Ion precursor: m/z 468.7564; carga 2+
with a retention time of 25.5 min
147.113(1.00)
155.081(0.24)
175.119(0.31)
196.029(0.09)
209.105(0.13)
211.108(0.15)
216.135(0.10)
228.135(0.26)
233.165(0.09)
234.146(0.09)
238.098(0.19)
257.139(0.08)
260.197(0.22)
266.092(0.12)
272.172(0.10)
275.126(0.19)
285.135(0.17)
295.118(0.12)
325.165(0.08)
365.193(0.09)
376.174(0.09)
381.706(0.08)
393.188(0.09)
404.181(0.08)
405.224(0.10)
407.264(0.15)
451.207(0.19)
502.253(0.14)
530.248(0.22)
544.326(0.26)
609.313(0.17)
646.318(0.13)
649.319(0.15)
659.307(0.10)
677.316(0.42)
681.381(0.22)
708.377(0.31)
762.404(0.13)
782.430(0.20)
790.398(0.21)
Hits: {"GPTHHFIK": "confident, 99%"}
Elemental formula: C44H65N13O10 | Precursor mass error: +0.5 ppm | Matched intensity: 64% | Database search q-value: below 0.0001
Peak identities: 147.113 y1, 260.197 y2, 407.264 y3, 544.326 y4, 681.381 y5, 782.430 y6, 155.081 b2, 393.188 b4, 530.248 b5, 677.316 b6, 790.398 b7, 659.307 b6-H2O, 228.135 a3, 365.193 a4, 502.253 a5, 649.319 a6, 762.404 a7, 257.139 int(HF-CO), 275.126 int(HH), 285.135 int(HF), 376.174 int(THH)

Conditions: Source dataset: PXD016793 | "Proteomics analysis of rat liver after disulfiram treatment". This one is from Rattus norvegicus. The protein sample was treated with trypsin for digestion. The mass spectrometer used was Q Exactive, with HCD as the fragmentation method.